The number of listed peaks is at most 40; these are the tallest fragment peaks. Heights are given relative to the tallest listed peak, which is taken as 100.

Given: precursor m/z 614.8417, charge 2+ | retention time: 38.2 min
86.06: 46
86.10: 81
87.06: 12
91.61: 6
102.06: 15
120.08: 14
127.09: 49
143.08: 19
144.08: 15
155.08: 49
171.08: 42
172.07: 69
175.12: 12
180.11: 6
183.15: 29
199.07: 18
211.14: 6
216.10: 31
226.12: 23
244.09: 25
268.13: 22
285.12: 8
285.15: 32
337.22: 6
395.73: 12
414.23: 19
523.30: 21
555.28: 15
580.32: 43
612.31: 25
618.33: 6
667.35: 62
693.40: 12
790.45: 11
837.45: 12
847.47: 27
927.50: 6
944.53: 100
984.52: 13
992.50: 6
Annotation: y(1) at 175.12 | y(5) at 523.30 | y(6) at 580.32 | y(7) at 693.40 | y(8) at 790.45 | y(8)^2 at 395.73 | y(9) at 847.47 | y(10) at 944.53 | b(2) at 172.07 | b(3) at 285.15 | y(10)-NH3 at 927.50 | b(3)-NH3 at 268.13 | a(1) at 87.06 | a(2) at 144.08 | PG-CO internal at 127.09 | PG internal at 155.08 | IP-CO internal at 183.15 | IP internal at 211.14 | L/I immonium at 86.10
Candidate: NGIPGPIGPPGPR
Match confidence: 50%
Alternatives: NGLPGPIGPPGPR, 50%
The sequence fits with Ile and with Leu.
Observed mass: 1227.669 Da

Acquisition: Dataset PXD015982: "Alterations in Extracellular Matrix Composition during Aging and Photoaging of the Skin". The sample material stems from Homo sapiens. Sample conditions: material: skin, hip; extract: insoluble ECM fraction (CNBr digest). Proteins were subjected to digestion with trypsin. Which instrument? LTQ Orbitrap Velos.